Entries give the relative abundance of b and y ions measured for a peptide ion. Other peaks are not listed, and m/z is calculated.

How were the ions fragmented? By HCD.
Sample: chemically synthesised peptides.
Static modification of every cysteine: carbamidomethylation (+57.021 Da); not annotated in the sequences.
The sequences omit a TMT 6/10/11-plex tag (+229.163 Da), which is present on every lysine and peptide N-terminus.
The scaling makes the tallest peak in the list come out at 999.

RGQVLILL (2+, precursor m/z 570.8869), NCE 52
132.102 272 y1
245.186 227 y2
386.271 454 b1
392.256 318 b5^2
443.293 863 b2
571.351 999 b3
670.420 999 b4
755.503 817 y7
783.504 227 b5

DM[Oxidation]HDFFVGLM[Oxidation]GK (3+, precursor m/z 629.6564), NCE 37
290.670 60 y3^2
315.149 70 b3^2
345.197 80 b1
347.212 20 y4^2
372.663 999 b4^2
376.276 70 y1
433.297 370 y2
446.197 559 b5^2
492.233 30 b2
519.731 160 b6^2
569.265 20 b7^2
580.333 150 y3
597.776 50 b8^2
629.291 20 b3
693.417 30 y4
744.318 90 b4
750.438 150 y5
849.507 40 y6
891.387 60 b5
1038.455 40 b6
1137.524 10 b7
1194.545 10 b8

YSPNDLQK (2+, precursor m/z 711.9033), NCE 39
376.276 779 y1
393.234 999 b1
472.274 50 y6^2
480.266 709 b2
504.334 340 y2
515.790 20 y7^2
577.318 10 b3
617.418 559 y3
691.361 60 b4
732.445 100 y4
806.388 569 b5
846.488 60 y5
919.472 90 b6
943.541 360 y6
1030.573 230 y7
1047.531 90 b7

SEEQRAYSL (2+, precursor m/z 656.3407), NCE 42
132.102 170 y1
219.134 400 y2
317.202 300 b1
430.227 559 b5^2
446.245 589 b2
465.746 120 b6^2
575.287 999 b3
590.793 170 b8^2
609.336 100 y5
703.346 390 b4
737.394 450 y6
866.437 180 y7
995.479 120 y8

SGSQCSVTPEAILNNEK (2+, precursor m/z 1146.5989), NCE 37
317.202 177 b1
374.224 104 b2
376.276 437 y1
461.256 999 b3
505.318 156 y2
589.314 250 b4
619.361 187 y3
733.404 219 y4
749.345 312 b5
836.377 500 b6
846.488 187 y5
935.445 323 b7
959.572 62 y6
1030.609 73 y7
1036.493 323 b8
1133.546 21 b9
1256.705 156 y9
1262.588 156 b10
1333.625 104 b11
1357.752 62 y10
1446.710 31 b12